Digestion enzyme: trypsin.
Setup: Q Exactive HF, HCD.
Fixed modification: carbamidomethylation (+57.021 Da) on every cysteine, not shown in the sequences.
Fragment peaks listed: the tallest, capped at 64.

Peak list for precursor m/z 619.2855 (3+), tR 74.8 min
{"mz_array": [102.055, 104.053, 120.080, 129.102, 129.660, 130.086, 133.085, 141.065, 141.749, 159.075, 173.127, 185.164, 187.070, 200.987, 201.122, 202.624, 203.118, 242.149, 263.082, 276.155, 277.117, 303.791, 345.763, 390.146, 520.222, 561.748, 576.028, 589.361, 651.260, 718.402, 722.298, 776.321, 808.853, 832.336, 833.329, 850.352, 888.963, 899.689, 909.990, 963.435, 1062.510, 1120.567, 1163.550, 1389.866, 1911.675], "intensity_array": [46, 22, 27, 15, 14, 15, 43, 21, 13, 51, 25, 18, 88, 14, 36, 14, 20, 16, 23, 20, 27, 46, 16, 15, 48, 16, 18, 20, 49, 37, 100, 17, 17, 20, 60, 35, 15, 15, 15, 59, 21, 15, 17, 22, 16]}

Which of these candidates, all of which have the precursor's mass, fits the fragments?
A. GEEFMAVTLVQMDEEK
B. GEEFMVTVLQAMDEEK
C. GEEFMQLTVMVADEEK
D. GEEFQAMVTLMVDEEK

B
How many b and y ions does each candidate match? 4 for A, 9 for B, 3 for C and 3 for D.

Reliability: high, 99%
Ions assigned:
m/z 102.055: immonium E
m/z 104.053: immonium M
m/z 120.080: immonium F
m/z 129.102: y1-18
m/z 130.086: y1-17
m/z 159.075: a2
m/z 173.127: VT-28 internal
m/z 187.070: b2
m/z 201.122: VT internal
m/z 242.149: LQ internal
m/z 276.155: y2
m/z 277.117: EF internal
m/z 520.222: y4
m/z 651.260: y5
m/z 722.298: y6
m/z 776.321: b7-18
m/z 832.336: y7-18
m/z 833.329: y7-17
m/z 850.352: y7
m/z 963.435: y8
m/z 1062.510: y9
m/z 1163.550: y10